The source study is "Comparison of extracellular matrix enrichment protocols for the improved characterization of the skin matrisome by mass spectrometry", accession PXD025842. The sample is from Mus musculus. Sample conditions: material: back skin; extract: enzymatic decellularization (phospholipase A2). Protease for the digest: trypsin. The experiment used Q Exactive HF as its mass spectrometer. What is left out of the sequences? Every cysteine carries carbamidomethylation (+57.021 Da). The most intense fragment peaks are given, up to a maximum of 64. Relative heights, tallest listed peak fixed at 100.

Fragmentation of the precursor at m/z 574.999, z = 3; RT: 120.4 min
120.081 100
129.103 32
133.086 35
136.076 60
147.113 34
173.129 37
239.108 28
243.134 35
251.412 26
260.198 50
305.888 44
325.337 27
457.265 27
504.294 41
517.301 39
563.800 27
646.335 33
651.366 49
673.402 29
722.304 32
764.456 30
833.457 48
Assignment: RFSIFLSLLEAADLK (prob. 99%)
Modified residues: none
Elemental formula: C81H131N19O22
Share of listed intensity explained: 57%
Cleavages seen: 7 of 14
Precursor neutral mass: 1721.975 Da
Residues the ladder does not order: R1-I4, S7-L9, A11-D13
Identified fragments: [(120.081, "imm. F"), (260.198, "y2"), (651.366, "b5"), (833.457, "b7-H2O"), (504.294, "b4"), (517.301, "y5"), (243.134, "int(LE)"), (147.113, "y1"), (646.335, "y6"), (129.103, "y1-H2O"), (764.456, "b6")]